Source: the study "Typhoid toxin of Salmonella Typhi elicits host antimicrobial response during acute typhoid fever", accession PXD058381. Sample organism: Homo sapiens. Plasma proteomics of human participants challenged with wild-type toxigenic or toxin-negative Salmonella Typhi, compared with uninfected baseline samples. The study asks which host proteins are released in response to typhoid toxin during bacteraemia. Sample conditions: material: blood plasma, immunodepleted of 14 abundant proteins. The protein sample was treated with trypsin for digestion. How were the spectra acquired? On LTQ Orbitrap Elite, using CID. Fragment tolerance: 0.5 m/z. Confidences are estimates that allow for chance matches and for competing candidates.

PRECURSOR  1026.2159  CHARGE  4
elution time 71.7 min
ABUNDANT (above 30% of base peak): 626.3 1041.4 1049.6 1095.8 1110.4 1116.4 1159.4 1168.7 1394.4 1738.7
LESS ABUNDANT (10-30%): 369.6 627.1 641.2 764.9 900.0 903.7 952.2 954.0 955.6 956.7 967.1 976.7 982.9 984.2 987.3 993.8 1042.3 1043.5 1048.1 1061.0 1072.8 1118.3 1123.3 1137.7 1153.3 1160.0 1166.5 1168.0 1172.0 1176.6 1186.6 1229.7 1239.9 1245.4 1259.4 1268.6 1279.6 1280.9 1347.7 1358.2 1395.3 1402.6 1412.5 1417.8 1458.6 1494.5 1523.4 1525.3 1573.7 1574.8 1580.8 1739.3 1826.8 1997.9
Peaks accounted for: 626.3 y5, 955.6 y8, 1186.6 y10, 1095.8 y19 2+, 903.7 y23 3+, 1412.5 y24 2+, 1525.3 y26 2+, 1166.5 b11, 1279.6 b12, 956.7 b17 2+, 1041.4 b19 2+, 1168.0 b21 2+, 1458.6 b26 2+, 1494.5 b27 2+, 1116.4 b30 3+, 1738.7 b31 2+, 1245.4 b33 3+, 1160.0 y20 2+ or y30 3+, 1394.4 b13 or b25 2+, 627.1 y5 13C
Peptide call: AHGEDDGEEILLDTQC[+57.0215]QGLPRPEPQ[+0.9840]EAC[+57.0215]SLEPC[+57.0215]PPR (uncertain, 40%) or AHGEDDGEEILLDTQC[+57.0215]QGLPRPEPQEAC[+57.0215]SLEPC[+57.0215]PPR picked at isotope +1 (outside chance, 25%) or AHGEDDGEEILLDTQC[+57.0215]Q[+0.9840]GLPRPEPQEAC[+57.0215]SLEPC[+57.0215]PPR (outside chance, 10%) or AHGEDDGEEILLDTQ[+0.9840]C[+57.0215]QGLPRPEPQEAC[+57.0215]SLEPC[+57.0215]PPR (outside chance, 5%) or other (outside chance, 20%)